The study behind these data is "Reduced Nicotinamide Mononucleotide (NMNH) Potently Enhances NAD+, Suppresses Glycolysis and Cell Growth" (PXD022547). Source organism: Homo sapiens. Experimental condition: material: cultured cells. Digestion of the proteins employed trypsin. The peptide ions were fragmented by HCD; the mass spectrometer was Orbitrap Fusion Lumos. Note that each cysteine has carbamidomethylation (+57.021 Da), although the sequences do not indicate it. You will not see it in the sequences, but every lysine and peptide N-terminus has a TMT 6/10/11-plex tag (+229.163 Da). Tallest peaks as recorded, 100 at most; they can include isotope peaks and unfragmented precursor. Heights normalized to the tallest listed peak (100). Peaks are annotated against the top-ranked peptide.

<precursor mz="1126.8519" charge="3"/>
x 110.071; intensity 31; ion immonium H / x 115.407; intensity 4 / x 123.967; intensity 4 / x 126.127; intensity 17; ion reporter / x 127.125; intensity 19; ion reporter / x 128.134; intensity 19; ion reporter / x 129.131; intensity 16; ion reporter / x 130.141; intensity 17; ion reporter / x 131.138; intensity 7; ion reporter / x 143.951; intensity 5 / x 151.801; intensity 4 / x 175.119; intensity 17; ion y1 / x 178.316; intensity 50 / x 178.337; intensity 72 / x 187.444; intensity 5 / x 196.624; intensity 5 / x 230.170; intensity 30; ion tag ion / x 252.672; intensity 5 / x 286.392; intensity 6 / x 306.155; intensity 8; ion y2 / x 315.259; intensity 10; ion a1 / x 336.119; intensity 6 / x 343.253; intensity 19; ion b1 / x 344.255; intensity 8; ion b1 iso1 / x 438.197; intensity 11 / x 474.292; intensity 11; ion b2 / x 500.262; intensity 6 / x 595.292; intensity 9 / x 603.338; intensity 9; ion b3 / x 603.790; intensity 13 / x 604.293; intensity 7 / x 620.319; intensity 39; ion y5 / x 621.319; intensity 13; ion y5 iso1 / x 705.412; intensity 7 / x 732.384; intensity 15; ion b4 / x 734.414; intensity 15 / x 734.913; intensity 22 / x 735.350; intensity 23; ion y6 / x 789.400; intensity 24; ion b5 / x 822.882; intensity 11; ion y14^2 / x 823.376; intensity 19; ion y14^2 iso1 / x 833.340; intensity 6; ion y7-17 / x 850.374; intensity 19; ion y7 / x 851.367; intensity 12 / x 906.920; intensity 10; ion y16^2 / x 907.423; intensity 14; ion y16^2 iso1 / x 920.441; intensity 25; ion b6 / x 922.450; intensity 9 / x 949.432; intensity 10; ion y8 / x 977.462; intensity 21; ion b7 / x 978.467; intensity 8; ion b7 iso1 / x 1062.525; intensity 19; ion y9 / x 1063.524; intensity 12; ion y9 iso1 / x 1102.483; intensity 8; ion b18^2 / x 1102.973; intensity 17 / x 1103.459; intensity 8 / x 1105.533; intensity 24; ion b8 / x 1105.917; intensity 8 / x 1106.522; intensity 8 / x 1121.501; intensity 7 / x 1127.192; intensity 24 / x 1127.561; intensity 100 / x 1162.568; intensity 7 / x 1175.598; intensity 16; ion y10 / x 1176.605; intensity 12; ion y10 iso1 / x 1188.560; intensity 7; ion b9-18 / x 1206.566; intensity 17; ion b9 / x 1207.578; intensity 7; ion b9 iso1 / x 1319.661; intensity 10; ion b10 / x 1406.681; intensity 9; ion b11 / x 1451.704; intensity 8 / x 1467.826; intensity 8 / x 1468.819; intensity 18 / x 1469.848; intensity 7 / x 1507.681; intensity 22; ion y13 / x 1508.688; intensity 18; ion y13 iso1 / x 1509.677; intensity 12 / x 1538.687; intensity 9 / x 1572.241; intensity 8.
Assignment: IMEEGMGQTISCPAHGCDILVDDNTVMR, 99%
Modified residues: only the fixed ones
Chemical formula: C135[13C]4H229N38[15N]O48S5
Error: -1.4 ppm
Share of listed intensity explained: 56%
Bond coverage: 22 of 27
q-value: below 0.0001
Source protein: E3 ubiquitin-protein ligase ARIH1 (ARIH1, Q9Y4X5)
Residues: 220-247
Organism: Homo sapiens
Precursor neutral mass: 3377.534 Da
Residues whose order the peaks leave open: P13-A14, G16-D18, N24-V26